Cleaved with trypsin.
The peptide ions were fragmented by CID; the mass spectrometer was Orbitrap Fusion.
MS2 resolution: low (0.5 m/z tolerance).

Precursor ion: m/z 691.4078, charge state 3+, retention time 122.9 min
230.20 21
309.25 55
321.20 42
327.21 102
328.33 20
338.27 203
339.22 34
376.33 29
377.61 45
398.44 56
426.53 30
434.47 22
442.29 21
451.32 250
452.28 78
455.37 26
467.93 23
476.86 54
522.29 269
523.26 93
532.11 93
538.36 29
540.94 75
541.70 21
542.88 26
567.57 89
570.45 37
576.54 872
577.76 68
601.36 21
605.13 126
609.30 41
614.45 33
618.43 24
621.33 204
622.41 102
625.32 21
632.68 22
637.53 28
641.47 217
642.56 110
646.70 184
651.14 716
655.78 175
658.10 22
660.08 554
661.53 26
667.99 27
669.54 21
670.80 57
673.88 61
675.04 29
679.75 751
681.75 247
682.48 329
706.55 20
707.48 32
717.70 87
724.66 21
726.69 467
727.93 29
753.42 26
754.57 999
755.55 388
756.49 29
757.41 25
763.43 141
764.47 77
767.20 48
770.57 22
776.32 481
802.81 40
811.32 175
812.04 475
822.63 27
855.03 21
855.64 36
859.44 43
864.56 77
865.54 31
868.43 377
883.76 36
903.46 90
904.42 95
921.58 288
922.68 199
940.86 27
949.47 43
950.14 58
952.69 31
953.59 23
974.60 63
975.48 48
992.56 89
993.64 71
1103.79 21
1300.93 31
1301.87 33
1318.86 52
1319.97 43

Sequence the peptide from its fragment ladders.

Precursor at m/z 691.4078 and 3+, hence neutral mass 2071.202 Da.

Take water plus a proton (19.018) as the start and read the y series from the C-terminus:
y2 338.27: +319.25 = possibly R + Y (order not shown)
y3 451.32: +113.05 = L/I
y4 522.29: +70.97 = A
y5 621.33: +99.04 = V
y7 763.43: +142.10 = a mass that would fit A + A
y8 864.56: +101.13 = T
y9 921.58: +57.02 = G
y10 992.56: +70.98 = A
y ion 1318.86: +326.30 = a mass that would fit Y + Y
MH+ minus the last y ion: 753.35 = an unread stretch

Series: b; read from: N-terminus; start: a proton (1.007):
b2 442.29: +441.28 = possibly D + P, or L/I + V, after taking off the terminal +229.16 (order not shown)
b3 570.45: +128.16 = Q
b4 641.47: +71.02 = A
b5 754.57: +113.10 = L/I
b7 952.69: +198.12 = possibly P + T, or V + V (order not shown)

b 952.69 plus y 992.56 differs from the neutral mass plus two protons by 127.97 = Q

That gives [441.28]QAL[198.12]QAGT[142.10]VAL[319.25]; these steps do not settle the rest. L is written for L/I.

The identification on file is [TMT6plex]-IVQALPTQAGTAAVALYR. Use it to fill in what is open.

441.28 Da is [TMT6plex]-IV, whose residues add up to 441.315.
198.12 Da is PT, whose residues add up to 198.100.
142.10 Da is AA, whose residues add up to 142.074.
319.25 Da is YR, whose residues add up to 319.164.
Its calculated mass is 2071.199 Da, and the precursor gives 2071.202.

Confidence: confident
Matched peaks: b5 at 754.57, b9++ at 576.54, y13-H2O++ at 651.14, y13++ at 660.08, b14++ at 776.32, b13++ at 726.69, b5 iso1 at 755.55, b16++ at 868.43, y9 at 921.58, y4 at 522.29, y3 at 451.32, b4 at 641.47, y5 at 621.33, y2 at 338.27, y9 iso1 at 922.68, b11-H2O++ at 646.70, b11++ at 655.78, y7 at 763.43, b10++ at 605.13, b4 iso1 at 642.56, y5 iso1 at 622.41, y4 iso1 at 523.26, y10 at 992.56, b9-H2O++ at 567.57, b13-H2O++ at 717.70, y7 iso1 at 764.47, y8 at 864.56, y10 iso1 at 993.64, y10-H2O at 974.60, y13 at 1318.86, y10-H2O iso1 at 975.48, y13 iso1 at 1319.97, b3 at 570.45, b7 at 952.69, b7 iso1 at 953.59, b2 at 442.29